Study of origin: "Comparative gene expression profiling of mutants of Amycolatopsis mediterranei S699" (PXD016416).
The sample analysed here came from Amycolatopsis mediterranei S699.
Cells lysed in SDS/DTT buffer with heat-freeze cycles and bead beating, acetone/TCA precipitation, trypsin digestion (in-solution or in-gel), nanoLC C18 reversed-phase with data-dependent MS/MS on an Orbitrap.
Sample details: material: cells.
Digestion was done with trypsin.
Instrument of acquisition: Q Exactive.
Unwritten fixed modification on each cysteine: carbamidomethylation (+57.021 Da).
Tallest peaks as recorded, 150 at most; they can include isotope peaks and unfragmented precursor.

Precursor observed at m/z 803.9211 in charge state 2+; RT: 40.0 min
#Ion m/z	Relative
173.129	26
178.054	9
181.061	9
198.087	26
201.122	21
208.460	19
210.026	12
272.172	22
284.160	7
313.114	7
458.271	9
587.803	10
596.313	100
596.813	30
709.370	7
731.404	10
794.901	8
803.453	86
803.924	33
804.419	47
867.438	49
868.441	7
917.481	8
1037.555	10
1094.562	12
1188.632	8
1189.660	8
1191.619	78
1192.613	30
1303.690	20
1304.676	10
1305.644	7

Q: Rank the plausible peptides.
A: SLTNPGGIGTNHSVPR (99%)

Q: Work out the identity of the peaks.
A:
173.13	a2
201.12	b2
272.17	y2
284.16	b3-H2O
458.27	y4
587.80	y12-NH3++
596.31	y12++
596.81	y12++ iso1
709.37	y6
794.90	p-H2O++
867.44	y8
868.44	y8 iso1
1037.56	y10
1094.56	y11
1191.62	y12
1192.61	y12 iso1
1305.64	y13

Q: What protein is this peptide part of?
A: Alpha-ketoglutarate decarboxylase (kgd, A0A9R0P5B5), residues 278 to 293.